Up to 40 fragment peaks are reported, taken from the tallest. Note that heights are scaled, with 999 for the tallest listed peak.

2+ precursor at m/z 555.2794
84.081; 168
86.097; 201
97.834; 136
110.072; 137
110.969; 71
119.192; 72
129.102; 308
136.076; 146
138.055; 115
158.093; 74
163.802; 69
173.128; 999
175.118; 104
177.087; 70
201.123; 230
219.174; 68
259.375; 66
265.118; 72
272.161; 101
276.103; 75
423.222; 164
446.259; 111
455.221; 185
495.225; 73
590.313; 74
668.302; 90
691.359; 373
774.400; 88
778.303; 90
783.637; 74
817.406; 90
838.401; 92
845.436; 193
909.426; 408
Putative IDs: {"SIAM[Oxidation]GSTEGLK": 0.70}
Precursor neutral mass: 1108.544 Da
Ions assigned: imm. K-NH3 at 84.08, imm. L/I at 86.10, y1-H2O at 129.10, a2 at 173.13, b2 at 201.12, b3 at 272.16, AM[Oxidation]G internal at 276.10, y9-CH4SO^2 at 423.22, y4 at 446.26, y9^2 at 455.22, y7 at 691.36, y8-CH4SO at 774.40, y8 at 838.40, y9-CH4SO at 845.44, y9 at 909.43

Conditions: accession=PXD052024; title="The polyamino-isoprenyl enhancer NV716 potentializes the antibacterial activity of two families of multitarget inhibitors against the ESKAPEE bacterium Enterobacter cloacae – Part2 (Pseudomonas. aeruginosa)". Organism of origin: Pseudomonas aeruginosa BWHPSA046. The sample: strain: PAO1; material: total cell lysate; extract: streptavidin enrichment of desthiobiotin-clicked proteins. The sample was digested using trypsin. Instrument: Q Exactive Plus. Processing: isotope clusters collapsed and converted to charge 1; other peaks left as measured.